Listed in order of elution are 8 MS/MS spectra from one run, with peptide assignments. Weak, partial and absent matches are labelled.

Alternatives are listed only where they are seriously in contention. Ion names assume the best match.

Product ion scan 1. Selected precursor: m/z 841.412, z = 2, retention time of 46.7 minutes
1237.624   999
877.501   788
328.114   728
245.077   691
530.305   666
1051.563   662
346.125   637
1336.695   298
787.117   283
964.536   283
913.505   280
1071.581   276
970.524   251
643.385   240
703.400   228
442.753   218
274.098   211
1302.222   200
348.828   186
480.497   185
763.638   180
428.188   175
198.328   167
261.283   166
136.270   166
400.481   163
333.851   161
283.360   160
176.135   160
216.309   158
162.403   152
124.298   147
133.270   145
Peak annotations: 530.305 y5, 643.385 y6, 877.501 y8, 964.536 y9, 1051.563 y10, 1237.624 y12, 1336.695 y13, 245.077 b2, 346.125 b3, 328.114 b3-H2O
First choice: DETVGESSPHIANIGR
Confidence: secure, 99%
PTMs: none | Formula: C69H112N22O27 | Theoretical neutral mass: 1680.8067 Da | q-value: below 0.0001 | Protein match: F-actin-capping protein subunit beta (capzb, A0A8C4EBA7)

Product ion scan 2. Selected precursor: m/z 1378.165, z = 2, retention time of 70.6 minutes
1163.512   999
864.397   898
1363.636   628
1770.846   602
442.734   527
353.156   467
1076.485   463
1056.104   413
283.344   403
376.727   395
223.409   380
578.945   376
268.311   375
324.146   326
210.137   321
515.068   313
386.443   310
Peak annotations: 864.397 y9, 1076.485 y11, 1163.512 y12, 1363.636 y14, 353.156 b3
First choice: TNHIGHTGFLNTVTVSPDGSLC[+57.0215]ASGGR
Confidence: uncertain, 60%

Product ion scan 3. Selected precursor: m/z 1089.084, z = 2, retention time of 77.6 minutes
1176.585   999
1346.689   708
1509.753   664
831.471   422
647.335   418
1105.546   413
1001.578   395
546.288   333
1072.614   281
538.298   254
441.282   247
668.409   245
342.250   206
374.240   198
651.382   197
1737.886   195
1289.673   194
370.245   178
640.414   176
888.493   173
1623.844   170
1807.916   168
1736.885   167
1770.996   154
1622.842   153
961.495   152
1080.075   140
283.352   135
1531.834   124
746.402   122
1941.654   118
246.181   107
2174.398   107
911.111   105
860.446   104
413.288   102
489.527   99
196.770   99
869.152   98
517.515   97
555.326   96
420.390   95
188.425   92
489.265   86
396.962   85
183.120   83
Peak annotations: 246.181 y2, 374.240 y3, 489.265 y4, 546.288 y5, 647.335 y6, 746.402 y7, 860.446 y8, 961.495 y9, 1105.546 y11, 1176.585 y12, 1289.673 y13, 1346.689 y14, 1509.753 y15, 1622.842 y16, 1736.885 y17, 1807.916 y18, 370.245 b4, 441.282 b5, 555.326 b6, 668.409 b7, 831.471 b8, 888.493 b9, 1001.578 b10, 1072.614 b11, 538.298 b6-NH3, 651.382 b7-NH3, 342.250 a4, 413.288 a5, 640.414 a7, 1080.075 prec-H2O^2+, 1623.844 y16 isotope, 1737.886 y17 isotope
First choice: KAGIANLYGIAGSTNVTGDQVK
Confidence: secure, 99%
PTMs: none | Formula: C94H157N27O32 | Theoretical neutral mass: 2176.1488 Da | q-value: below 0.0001 | Protein match: Fructose-1,6-bisphosphatase 1 (fbp1b, A0A8C4GRA8)

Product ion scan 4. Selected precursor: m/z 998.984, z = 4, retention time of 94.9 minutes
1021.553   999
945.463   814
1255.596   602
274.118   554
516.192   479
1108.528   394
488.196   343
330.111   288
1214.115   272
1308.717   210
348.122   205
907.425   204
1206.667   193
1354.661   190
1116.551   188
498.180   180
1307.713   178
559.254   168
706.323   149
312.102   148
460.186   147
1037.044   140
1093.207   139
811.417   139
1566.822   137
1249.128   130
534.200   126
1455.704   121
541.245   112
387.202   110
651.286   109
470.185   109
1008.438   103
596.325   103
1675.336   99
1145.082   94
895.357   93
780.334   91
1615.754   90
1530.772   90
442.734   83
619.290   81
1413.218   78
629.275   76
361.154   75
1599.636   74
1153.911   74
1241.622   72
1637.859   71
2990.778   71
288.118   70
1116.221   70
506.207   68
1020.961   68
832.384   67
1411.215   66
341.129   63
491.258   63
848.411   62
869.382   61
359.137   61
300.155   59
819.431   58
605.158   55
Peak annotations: 596.325 y6, 811.417 y8, 1021.553 y10, 1206.667 y12, 1307.713 y13, 1566.822 y15, 1637.859 y16, 819.431 y16^2+, 1037.044 y20^2+, 1145.082 y22^2+, 1249.128 y24^2+, 1413.218 y27^2+, 1116.221 y32^3+, 1153.911 y33^3+, 348.122 b3, 534.200 b4, 330.111 b3-H2O, 516.192 b4-H2O, 629.275 b5-H2O, 506.207 a4, 288.118 internal-ADT, 300.155 internal-IAD, 361.154 internal-C[+57.0215]VT, 387.202 internal-SWI, 1116.551 y32^3+ isotope, 1308.717 y13 isotope
First choice: EMSWIADTYANTIAHTDINAHAC[+57.0215]VTGKPISQGGIHGR
Confidence: probable, 90%
PTMs: carbamidomethylation on C23 | Formula: C171H266N52O55S2 | Theoretical neutral mass: 3991.9058 Da | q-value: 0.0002 | Protein match: glutamate dehydrogenase [NAD(P)(+)] (glud1b, A0A8C4IDJ8)

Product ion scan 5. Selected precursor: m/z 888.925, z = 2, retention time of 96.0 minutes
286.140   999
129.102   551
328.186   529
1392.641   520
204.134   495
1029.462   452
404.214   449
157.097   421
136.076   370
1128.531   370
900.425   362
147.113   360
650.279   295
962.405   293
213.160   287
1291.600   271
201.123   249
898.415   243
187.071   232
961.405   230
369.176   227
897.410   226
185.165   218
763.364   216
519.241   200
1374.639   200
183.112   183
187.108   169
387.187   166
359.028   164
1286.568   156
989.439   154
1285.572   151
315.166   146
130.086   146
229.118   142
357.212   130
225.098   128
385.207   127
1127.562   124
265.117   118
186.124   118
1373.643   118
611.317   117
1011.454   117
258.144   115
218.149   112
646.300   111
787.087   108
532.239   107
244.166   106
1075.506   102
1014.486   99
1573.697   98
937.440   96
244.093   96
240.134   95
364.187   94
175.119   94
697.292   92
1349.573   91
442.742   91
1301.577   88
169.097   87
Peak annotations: 147.113 y1, 204.134 y2, 404.214 y4, 519.241 y5, 650.279 y6, 763.364 y7, 900.425 y8, 1029.462 y9, 1128.531 y10, 1291.600 y11, 646.300 y11^2+, 1392.641 y12, 157.097 b2, 286.140 b3, 385.207 b4, 1014.486 b9, 1127.562 b10, 1373.643 b12, 1573.697 b14, 130.086 y1-NH3, 186.124 y2-H2O, 187.108 y2-NH3, 315.166 y3-H2O, 387.187 y4-NH3, 1011.454 y9-H2O, 1374.639 y12-H2O, 129.102 a2, 258.144 a3, 357.212 a4, 183.112 internal-VT-H2O, 187.071 internal-GE, 201.123 internal-VT, 229.118 internal-EV, 265.117 internal-TY, 364.187 internal-VTY, 136.076 Y immonium
First choice: VGEVTYVEHLMDAEGK
Confidence: secure, 99%
PTMs: none | Formula: C77H121N19O27S | Theoretical neutral mass: 1775.8400 Da | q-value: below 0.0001 | Protein match: RRM domain-containing protein (hnrnpm, A0A8C4EA80)

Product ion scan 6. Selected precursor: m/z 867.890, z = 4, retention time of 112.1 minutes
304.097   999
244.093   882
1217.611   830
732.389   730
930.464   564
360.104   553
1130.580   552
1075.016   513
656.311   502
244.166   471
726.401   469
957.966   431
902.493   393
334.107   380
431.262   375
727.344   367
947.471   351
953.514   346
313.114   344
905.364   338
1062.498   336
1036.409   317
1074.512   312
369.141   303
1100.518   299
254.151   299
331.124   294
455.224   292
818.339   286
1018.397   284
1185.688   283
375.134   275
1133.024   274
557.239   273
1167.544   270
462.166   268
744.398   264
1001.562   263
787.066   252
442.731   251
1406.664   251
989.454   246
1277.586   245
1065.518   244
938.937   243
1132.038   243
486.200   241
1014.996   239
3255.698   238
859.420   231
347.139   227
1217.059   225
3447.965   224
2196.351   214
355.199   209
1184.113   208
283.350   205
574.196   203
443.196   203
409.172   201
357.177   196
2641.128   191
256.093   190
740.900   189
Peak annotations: 431.262 y4, 732.389 y7, 902.493 y9, 1406.664 y13, 938.937 y17^2+, 989.454 y18^2+, 1074.512 y20^2+, 1132.038 y21^2+, 1167.544 y22^2+, 304.097 b3, 375.134 b4, 462.166 b5, 818.339 b8, 905.364 b9, 1036.409 b10, 1065.518 y20-H2O^2+, 557.239 b6-H2O, 1018.397 b10-H2O, 347.139 a4, 244.093 internal-GDA, 313.114 internal-QDS-H2O, 331.124 internal-QDS, 334.107 internal-DSM, 357.177 internal-LQD, 1075.016 y20^2+ isotope
First choice: MGDASLQDSMVADGLTDAFHGYHM[+15.9949]GITAENVAK
Confidence: probable, 90%
PTMs: oxidation on M24 | Formula: C146H226N40O52S3 | Theoretical neutral mass: 3467.5432 Da | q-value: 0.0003

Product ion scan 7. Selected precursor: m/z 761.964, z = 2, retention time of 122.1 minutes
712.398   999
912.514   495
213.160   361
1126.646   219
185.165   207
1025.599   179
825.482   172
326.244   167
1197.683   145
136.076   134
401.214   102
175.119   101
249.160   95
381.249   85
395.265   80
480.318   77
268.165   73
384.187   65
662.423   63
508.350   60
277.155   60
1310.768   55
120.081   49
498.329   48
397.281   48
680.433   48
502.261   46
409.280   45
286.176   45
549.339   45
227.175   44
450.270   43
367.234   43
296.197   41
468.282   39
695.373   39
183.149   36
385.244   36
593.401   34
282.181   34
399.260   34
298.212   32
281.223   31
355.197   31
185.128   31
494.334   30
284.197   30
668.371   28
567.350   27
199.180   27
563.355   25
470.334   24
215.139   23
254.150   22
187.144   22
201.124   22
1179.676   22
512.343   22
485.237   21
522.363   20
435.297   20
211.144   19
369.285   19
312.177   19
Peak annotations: 175.119 y1, 401.214 y3, 502.261 y4, 712.398 y6, 825.482 y7, 912.514 y8, 1025.599 y9, 1126.646 y10, 1197.683 y11, 1310.768 y12, 213.160 b2, 326.244 b3, 397.281 b4, 498.329 b5, 384.187 y3-NH3, 485.237 y4-NH3, 695.373 y6-NH3, 1179.676 y11-H2O, 480.318 b5-H2O, 593.401 b6-H2O, 680.433 b7-H2O, 185.165 a2, 369.285 a4, 470.334 a5, 183.149 internal-IP-CO, 185.128 internal-LA, 187.144 internal-TL-CO, 199.180 internal-LL-CO, 201.124 internal-LS, 211.144 internal-IP, 215.139 internal-TL, 227.175 internal-LL, 268.165 internal-LAT-H2O, 286.176 internal-LAT, 298.212 internal-LLA, 399.260 internal-LLAT
First choice: VLLATLSIPITPER
Confidence: secure, 99%
PTMs: none | Formula: C70H123N17O20 | Theoretical neutral mass: 1521.9130 Da | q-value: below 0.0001 | Protein match: Eukaryotic translation initiation factor 3 subunit A (EIF3A, A0A8C4EDK6)

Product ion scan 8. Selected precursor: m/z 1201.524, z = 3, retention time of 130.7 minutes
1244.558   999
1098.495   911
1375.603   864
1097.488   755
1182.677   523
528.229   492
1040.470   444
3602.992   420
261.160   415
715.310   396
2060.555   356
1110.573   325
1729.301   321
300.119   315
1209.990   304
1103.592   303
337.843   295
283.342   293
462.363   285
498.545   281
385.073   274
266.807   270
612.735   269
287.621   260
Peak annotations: 715.310 y6, 1040.470 y9, 1097.488 y10, 1244.558 y11, 1375.603 y12, 261.160 b2, 300.119 internal-PSD, 528.229 internal-PSDLD, 1098.495 y10 isotope
First choice: IFPSDLDQSNM[+15.9949]HGDSQYYIMFGPDIC[+57.0215]GYSTK
Confidence: uncertain, 60%

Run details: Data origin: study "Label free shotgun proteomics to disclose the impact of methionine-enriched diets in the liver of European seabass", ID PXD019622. organism=Dicentrarchus labrax. Experimental condition: material: liver; time: 85 days of feeding. The proteins underwent trypsin digestion. Acquired on Q Exactive.